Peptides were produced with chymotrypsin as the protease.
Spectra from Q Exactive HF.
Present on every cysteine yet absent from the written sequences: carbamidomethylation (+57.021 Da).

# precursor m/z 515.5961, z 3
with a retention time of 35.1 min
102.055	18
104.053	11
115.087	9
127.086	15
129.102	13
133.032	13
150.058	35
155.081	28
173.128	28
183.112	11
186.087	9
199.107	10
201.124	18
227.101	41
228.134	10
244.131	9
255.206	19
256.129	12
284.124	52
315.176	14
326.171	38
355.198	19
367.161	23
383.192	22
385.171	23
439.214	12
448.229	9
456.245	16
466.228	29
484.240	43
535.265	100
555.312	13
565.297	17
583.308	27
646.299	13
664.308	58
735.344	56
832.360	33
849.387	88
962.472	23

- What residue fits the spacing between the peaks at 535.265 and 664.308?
  The residue mass of glutamate (E) is 129.043, which matches the gap of 129.043.

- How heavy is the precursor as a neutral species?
  That works out to 1543.766 Da: (m/z − 1.00728) × 3.

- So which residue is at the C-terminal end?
  That is methionine (M).

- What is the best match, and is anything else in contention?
  VTGPEVINAESRAAM
Confidence in the match: almost certain

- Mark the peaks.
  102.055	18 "Imm-E"
104.053	11 "Imm-M"
115.087	9 "none"
127.086	15 "internal GP-CO"
129.102	13 "none"
133.032	13 "none"
150.058	35 "y1"
155.081	28 "internal GP"
173.128	28 "a2"
183.112	11 "b2-H2O"
186.087	9 "internal NA"
199.107	10 "internal PE-CO"
201.124	18 "b2"
227.101	41 "internal PE"
228.134	10 "internal IN"
244.131	9 "none"
255.206	19 "none"
256.129	12 "internal TGP"
284.124	52 "internal GPE"
315.176	14 "internal SRA"
326.171	38 "internal PEV"
355.198	19 "b4"
367.161	23 "none"
383.192	22 "internal GPEV"
385.171	23 "internal TGPE"
439.214	12 "none"
448.229	9 "y4"
456.245	16 "a5"
466.228	29 "b5-H2O"
484.240	43 "b5"
535.265	100 "y5"
555.312	13 "a6"
565.297	17 "b6-H2O"
583.308	27 "b6"
646.299	13 "y6-H2O"
664.308	58 "y6"
735.344	56 "y7"
832.360	33 "y8-NH3"
849.387	88 "y8"
962.472	23 "y9"

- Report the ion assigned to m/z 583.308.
  The signal at m/z 583.308 corresponds to b6, namely the first 6 residues (VTGPEV), charge 1+.

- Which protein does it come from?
  Ketol-acid reductoisomerase (NADP(+)) (ilvC, Q9HVA2), residues 260 to 274.

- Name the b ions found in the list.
  b2, b4, b5 and b6.